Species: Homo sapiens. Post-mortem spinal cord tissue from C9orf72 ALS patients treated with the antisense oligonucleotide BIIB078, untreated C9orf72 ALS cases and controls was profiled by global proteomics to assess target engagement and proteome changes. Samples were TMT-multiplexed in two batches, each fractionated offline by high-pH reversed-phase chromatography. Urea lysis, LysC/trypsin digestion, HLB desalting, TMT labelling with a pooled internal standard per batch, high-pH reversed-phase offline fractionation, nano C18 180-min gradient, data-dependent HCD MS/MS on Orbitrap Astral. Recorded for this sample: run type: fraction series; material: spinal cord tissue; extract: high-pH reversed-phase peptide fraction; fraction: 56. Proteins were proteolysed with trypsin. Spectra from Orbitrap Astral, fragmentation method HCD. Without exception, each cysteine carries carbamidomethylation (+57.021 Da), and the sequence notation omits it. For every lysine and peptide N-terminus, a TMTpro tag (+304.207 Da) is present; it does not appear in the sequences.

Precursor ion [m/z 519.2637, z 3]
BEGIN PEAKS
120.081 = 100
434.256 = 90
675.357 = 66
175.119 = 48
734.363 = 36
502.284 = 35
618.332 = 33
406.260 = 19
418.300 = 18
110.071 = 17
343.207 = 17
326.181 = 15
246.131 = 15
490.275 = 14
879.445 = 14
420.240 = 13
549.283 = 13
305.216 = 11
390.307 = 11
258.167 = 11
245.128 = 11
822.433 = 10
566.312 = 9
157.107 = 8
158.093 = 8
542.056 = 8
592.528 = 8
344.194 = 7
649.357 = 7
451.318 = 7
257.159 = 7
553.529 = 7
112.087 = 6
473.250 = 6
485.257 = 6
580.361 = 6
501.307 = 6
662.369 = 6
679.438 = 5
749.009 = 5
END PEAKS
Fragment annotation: F immonium (120.081), y7 (675.357), y1 (175.119), b4 (734.363), y6 (618.332), y3 (343.207), y3-NH3 (326.181), y4 (490.275), y9 (879.445), b1 (420.240), b2 (549.283), whole tag (305.216), FP internal (245.128), y1-H2O (157.107), y1-NH3 (158.093), R-NH3 immonium (112.087), y4-NH3 (473.250)
Top candidate: DEQGFGGAFPAR
Confidence: confident
Modified residues: only the fixed ones
Formula: C63[13C]7H103N17[15N]2O21
Mass error: -3.8 ppm
Explained intensity: 57%
Bonds covered: 9 of 11
Protein: Mitochondrial outer membrane protein SLC25A46 (SLC25A46, Q96AG3)
Protein positions: 20-31
Taxon: Homo sapiens
Precursor neutral mass: 1554.769 Da
Order not fixed by the main ion series: G7-A8, P10-A11